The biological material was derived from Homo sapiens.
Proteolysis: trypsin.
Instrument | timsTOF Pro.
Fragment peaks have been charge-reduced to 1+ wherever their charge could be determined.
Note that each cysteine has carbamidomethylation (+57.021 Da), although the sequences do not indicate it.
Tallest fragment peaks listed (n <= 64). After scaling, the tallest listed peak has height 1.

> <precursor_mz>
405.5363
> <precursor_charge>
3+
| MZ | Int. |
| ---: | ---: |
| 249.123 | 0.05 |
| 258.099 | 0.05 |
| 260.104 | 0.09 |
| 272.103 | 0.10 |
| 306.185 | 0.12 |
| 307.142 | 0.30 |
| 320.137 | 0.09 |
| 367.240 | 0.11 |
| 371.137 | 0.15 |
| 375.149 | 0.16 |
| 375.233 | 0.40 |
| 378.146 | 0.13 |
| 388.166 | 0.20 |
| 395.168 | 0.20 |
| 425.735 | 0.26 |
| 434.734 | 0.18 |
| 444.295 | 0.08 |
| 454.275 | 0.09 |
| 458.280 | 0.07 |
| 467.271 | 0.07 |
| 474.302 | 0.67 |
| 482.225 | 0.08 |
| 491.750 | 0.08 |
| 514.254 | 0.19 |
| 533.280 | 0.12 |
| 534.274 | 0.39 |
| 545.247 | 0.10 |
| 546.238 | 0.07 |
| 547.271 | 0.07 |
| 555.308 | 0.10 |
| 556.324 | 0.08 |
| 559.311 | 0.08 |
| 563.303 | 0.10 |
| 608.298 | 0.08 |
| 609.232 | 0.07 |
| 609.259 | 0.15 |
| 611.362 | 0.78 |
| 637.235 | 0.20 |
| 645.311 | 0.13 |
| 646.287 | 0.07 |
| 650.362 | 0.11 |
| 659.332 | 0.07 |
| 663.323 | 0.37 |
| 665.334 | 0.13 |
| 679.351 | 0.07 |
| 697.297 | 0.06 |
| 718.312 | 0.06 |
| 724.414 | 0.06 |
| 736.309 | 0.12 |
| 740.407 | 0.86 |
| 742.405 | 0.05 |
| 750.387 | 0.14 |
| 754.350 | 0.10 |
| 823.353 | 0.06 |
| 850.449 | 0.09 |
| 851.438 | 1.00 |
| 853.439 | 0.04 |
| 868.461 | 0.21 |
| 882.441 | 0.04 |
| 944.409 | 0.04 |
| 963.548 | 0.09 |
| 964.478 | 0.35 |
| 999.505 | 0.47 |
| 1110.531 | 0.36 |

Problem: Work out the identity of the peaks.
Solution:
851.438 → y7-NH3
740.407 → y6
611.362 → y5
474.302 → y4
999.505 → y8
375.233 → y3
1110.531 → y9-NH3
425.735 → y7-H2O²⁺
868.461 → y7
395.168 → int QEH
388.166 → int QMQ
434.734 → y7²⁺
306.185 → y5²⁺
260.104 → int QM
850.449 → y7-H2O

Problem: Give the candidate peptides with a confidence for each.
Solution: SQMQEHVSLR
Posterior probability: 99%
Also possible: none close

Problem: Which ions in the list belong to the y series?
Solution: y3, y4, y5, y6, y7 and y8.

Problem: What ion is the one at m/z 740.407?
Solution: The annotation at m/z 740.407 is y6, which stands for the last 6 residues (EHVSLR), charge 1+.